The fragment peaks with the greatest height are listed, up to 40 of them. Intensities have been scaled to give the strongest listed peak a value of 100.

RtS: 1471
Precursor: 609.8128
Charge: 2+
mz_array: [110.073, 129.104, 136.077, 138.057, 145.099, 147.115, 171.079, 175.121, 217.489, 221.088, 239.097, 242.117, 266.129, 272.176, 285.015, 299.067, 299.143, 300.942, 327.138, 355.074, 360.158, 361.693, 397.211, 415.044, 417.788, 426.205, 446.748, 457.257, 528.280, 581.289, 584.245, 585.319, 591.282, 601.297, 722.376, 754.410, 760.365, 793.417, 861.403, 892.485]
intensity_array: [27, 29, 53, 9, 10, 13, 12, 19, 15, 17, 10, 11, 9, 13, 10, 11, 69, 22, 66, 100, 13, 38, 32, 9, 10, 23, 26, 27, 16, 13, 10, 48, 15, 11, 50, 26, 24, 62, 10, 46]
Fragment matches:
H immonium	110.073
Y immonium	136.077
y1	175.121
HQ internal	266.129
y2	272.176
a2	299.143
b2	327.138
y6(2+)	361.693
y7(2+)	397.211
b3	426.205
y8(2+)	446.748
y4	457.257
y9(2+)	528.280
y5	585.319
prec-NH3(2+)	601.297
y6	722.376
y7	793.417
y8	892.485
First choice: YYVAHQANPR (99%)
Formula: C55H79N17O15
Mass error: +13.9 ppm
Explained intensity: 61%
Bond coverage: 8 of 9

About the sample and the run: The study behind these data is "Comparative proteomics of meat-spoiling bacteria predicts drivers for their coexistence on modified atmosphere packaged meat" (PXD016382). The sample: material: bacterial cells; medium: meat simulation medium; time: exponential growth phase. Digest: trypsin. The peptide ions were fragmented by HCD; the mass spectrometer was Q Exactive HF-X.